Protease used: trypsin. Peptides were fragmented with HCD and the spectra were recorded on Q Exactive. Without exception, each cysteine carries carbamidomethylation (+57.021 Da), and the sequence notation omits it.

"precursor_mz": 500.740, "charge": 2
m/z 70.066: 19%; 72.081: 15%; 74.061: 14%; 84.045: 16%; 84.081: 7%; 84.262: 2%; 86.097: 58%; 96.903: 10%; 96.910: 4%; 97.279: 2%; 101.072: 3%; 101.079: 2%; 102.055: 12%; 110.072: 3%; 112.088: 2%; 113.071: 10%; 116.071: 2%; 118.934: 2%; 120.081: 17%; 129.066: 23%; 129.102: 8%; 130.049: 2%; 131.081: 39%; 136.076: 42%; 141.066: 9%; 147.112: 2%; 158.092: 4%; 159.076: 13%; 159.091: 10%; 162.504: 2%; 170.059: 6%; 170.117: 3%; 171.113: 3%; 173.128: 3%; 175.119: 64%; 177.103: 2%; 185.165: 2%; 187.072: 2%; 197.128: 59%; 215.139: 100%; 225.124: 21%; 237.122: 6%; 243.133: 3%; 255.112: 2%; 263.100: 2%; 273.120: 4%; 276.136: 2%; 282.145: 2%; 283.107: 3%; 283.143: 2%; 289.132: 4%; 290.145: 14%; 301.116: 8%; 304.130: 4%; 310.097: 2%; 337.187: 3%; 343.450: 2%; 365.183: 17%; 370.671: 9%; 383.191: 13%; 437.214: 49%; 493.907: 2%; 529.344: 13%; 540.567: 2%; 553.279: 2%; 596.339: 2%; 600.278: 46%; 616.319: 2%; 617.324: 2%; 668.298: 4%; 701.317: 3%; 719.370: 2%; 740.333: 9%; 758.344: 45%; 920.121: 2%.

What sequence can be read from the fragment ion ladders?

Precursor record: m/z 500.740 | charge 2+ | neutral mass 999.465 Da.

Start at 19.018 (water plus a proton) and follow the y series from the C-terminus:
y1 175.119: +156.101 = R
y2 290.145: +115.026 = D
y3 437.214: +147.069 = F
y4 600.278: +163.064 = Y
y5 701.317: +101.039 = T
y6 758.344: +57.027 = G
Delta mass, final y ion to intact peptide (MH+): 242.13 = tentatively E + L/I, or K + N, order unknown

Putting the steps together: [242.13]GTYFDR. This is not a full sequence.

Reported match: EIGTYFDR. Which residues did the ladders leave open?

- EI: calculated 242.127, observed 242.13
Total: 999.466 Da calculated, 999.465 Da from the precursor.

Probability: 0.99
What each peak is:
m/z 215.139: a2
m/z 175.119: y1
m/z 86.097: L/I immonium
m/z 437.214: y3
m/z 600.278: y4
m/z 758.344: y6
m/z 136.076: Y immonium
m/z 131.081: int GT-CO
m/z 225.124: b2-H2O
m/z 120.081: F immonium
m/z 84.045: E-H2O immonium
m/z 290.145: y2
m/z 74.061: T immonium
m/z 159.076: int GT
m/z 383.191: b4-H2O
m/z 102.055: a1
m/z 370.671: y6-H2O^2+
m/z 141.066: int GT-H2O
m/z 740.333: y6-H2O
m/z 273.120: y2-NH3
m/z 158.092: y1-NH3
m/z 243.133: b2
m/z 701.317: y5
m/z 171.113: int IG
m/z 112.088: R-NH3 immonium
m/z 263.100: int FD
m/z 282.145: b3-H2O